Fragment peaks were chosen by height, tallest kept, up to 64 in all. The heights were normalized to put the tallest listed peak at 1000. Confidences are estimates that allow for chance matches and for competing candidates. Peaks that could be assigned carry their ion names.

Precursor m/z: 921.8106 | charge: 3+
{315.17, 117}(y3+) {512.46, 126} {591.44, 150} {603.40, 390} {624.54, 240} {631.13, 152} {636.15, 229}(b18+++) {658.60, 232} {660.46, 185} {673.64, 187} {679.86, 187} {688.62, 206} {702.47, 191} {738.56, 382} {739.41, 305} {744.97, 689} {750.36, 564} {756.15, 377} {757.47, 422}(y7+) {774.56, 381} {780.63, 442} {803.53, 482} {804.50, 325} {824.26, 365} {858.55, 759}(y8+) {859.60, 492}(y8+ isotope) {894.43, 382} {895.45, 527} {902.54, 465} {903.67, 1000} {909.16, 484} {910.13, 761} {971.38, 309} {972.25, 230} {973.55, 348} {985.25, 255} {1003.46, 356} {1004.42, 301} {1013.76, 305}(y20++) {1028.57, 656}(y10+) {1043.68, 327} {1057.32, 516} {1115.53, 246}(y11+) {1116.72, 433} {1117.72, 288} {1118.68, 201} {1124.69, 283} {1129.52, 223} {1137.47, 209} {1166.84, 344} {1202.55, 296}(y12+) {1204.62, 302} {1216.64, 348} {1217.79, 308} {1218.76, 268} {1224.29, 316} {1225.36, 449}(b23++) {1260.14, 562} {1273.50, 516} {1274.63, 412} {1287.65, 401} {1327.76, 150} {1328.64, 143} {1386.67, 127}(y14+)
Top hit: NHEEEVK(me)GLQAQIASSGLTVEVDAPK (30%); NHE(me)EEVKGLQAQIASSGLTVEVDAPK (15%); NHEE(me)EVKGLQAQIASSGLTVEVDAPK (15%); NHEEE(me)VKGLQAQIASSGLTVEVDAPK (15%)
Observed mass: 2762.410 Da

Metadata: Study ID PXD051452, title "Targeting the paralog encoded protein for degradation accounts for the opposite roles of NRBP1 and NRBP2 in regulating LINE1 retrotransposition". Sample: Homo sapiens. The sample: strain: MCF-7; material: cells; extract: immunoprecipitate, in-gel trypsin digest. Enzymatic digestion was performed using trypsin. Fragment tolerance: 0.5 m/z.